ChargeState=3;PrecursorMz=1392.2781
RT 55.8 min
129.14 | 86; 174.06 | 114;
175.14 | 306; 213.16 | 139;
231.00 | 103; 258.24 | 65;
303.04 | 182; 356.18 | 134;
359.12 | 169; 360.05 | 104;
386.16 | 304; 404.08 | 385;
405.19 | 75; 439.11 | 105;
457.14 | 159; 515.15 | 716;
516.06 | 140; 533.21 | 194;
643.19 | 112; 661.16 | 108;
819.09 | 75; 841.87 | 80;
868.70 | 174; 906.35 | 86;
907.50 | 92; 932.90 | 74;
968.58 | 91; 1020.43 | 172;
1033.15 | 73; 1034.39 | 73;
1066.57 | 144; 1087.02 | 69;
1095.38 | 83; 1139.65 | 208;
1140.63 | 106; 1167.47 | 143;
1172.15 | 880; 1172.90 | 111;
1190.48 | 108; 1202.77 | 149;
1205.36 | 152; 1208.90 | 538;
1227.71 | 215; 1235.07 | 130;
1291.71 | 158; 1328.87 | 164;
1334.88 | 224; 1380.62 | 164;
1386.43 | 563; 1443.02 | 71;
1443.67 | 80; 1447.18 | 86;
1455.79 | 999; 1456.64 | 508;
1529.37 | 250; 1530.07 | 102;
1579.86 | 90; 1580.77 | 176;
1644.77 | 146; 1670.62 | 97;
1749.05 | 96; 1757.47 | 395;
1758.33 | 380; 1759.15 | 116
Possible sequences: no reliable match
Measured neutral mass: 4173.812 Da

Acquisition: The protease here was trypsin. The peptide ions were fragmented by HCD; the mass spectrometer was Orbitrap Fusion. Low-resolution MS/MS; allow 0.5 m/z on fragment masses.